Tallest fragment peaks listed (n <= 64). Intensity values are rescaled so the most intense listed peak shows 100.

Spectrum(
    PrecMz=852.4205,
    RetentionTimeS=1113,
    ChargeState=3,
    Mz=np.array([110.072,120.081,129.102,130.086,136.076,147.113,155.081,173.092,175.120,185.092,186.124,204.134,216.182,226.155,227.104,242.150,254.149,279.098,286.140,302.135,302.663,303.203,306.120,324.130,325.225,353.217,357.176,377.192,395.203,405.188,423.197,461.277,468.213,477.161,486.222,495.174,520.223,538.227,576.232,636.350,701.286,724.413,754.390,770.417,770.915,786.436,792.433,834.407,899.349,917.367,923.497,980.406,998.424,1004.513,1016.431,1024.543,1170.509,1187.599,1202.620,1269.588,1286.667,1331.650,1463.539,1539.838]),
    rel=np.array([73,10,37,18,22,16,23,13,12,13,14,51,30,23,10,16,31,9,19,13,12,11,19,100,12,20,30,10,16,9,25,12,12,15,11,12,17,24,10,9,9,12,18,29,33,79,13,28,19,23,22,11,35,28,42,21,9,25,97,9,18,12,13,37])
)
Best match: EGHVDYDTVPGVVYTHPEVASVGK (near certain, 99%)
Mods: none
Calculated monoisotopic mass: 2554.2340 Da
Precursor error: +2.2 ppm
Cleavages seen: 16 of 23
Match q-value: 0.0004
From protein: Dihydrolipoyl dehydrogenase (LOC100830109, I1HLI3)
Protein's organism: Brachypodium distachyon
Neutral mass: 2554.240 Da
Residues whose order the peaks leave open: E1-H3, D7-T8, P10-G11, P17-V19, A20-S21
Peak annotations:
ion	m/z
y1 +K	147.113
y2 +G	204.134
y3 +V	303.203
y5 +AS	461.277
y8 +PEV	786.436
y9 +H	923.497
y10 +T	1024.543
y11 +Y	1187.599
y12 +V	1286.667
y15 +PGV	1539.838
y15++	770.417
b3 +EGH	324.130
b4 +V	423.197
b5 +D	538.227
b6 +Y	701.286
b8 +DT	917.367
b9 +V	1016.431
b11 +PG	1170.509
b12 +V	1269.588
y1-H2O	129.102
y1-NH3	130.086
y2-H2O	186.124
b3-H2O	306.120
b4-H2O	405.188
b5-H2O	520.223
b8-H2O	899.349
b9-H2O	998.424
a4	395.203
int PG	155.081
int PE	227.104
int VPG	254.149
int DY	279.098
int VPGV	353.217
int DYDT	495.174
H immonium	110.072
Y immonium	136.076
y15++ isotope	770.915

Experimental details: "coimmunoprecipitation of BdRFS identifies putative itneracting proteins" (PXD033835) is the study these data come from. Organism of origin: Brachypodium distachyon. Conditions of this sample: material: leaf; health: healthy; extract: co-immunoprecipitation eluate, in-gel trypsin digest. The proteins had been digested by trypsin. Note that the data were acquired on Q Exactive HF with HCD fragmentation.